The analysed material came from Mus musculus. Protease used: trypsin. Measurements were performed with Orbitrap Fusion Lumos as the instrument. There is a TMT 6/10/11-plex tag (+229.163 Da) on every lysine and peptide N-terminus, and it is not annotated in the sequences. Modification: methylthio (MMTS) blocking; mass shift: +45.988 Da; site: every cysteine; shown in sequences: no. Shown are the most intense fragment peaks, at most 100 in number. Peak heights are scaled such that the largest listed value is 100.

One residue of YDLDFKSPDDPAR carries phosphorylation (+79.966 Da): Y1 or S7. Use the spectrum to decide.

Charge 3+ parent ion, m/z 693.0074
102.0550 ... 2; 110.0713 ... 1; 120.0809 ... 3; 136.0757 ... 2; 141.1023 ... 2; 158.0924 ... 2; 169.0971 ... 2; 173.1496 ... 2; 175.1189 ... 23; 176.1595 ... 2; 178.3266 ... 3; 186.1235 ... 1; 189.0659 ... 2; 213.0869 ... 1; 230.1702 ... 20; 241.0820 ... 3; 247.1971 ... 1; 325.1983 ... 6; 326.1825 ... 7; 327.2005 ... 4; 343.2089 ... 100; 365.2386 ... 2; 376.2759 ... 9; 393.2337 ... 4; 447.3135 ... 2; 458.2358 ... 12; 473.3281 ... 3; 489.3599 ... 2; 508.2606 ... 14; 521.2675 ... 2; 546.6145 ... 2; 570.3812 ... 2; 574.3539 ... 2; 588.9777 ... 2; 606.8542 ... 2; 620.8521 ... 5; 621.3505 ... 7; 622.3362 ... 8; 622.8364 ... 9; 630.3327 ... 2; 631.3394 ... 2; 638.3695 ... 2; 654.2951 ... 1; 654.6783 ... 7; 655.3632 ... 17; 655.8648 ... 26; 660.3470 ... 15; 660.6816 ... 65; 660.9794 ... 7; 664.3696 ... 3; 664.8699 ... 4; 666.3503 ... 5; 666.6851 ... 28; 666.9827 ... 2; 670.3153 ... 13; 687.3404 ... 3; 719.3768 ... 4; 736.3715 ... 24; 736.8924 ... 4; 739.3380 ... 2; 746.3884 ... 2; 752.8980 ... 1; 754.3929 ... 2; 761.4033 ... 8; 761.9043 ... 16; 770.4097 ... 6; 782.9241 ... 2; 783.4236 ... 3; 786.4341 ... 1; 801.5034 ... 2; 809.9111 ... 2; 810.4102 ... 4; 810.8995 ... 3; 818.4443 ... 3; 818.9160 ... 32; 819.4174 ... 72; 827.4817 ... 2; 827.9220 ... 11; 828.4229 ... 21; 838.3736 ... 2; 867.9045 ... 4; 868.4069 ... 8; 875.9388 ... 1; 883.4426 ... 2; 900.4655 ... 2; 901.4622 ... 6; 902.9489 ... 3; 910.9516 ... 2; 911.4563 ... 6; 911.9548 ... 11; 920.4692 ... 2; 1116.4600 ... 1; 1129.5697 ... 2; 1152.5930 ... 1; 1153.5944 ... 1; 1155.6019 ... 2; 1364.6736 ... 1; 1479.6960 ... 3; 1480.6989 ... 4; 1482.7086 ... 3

For b2 at 508.2606, b3 at 621.3505 and b4 at 736.3715, S7 gives a match and placement on Y1 gives none. Answer: S7 (YDLDFKS(ph)PDDPAR).

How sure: very strong
Ions assigned: y3 = 343.21, b10-98^2 = 818.92, b7-98^2+i = 655.86, b4 = 736.37, y1 = 175.12, cleaved tag = 230.17, b7-98^2 = 655.36, precursor-98^3 = 660.35, b2 = 508.26, y6 = 670.32, y4 = 458.24, y9-98^2+i = 622.84, y9-98^2 = 622.34, b9-98^2 = 761.40, y3-17 = 326.18, b3 = 621.35, y3-18 = 325.20, b6^2 = 620.85, b1 = 393.23, b10^2 = 867.90, imm. F = 120.08, b5 = 883.44, imm. Y = 136.08, a1 = 365.24, int. PA = 169.10, y1-17 = 158.09, int. PA-28 = 141.10, y7-98 = 739.34, int. PD = 213.09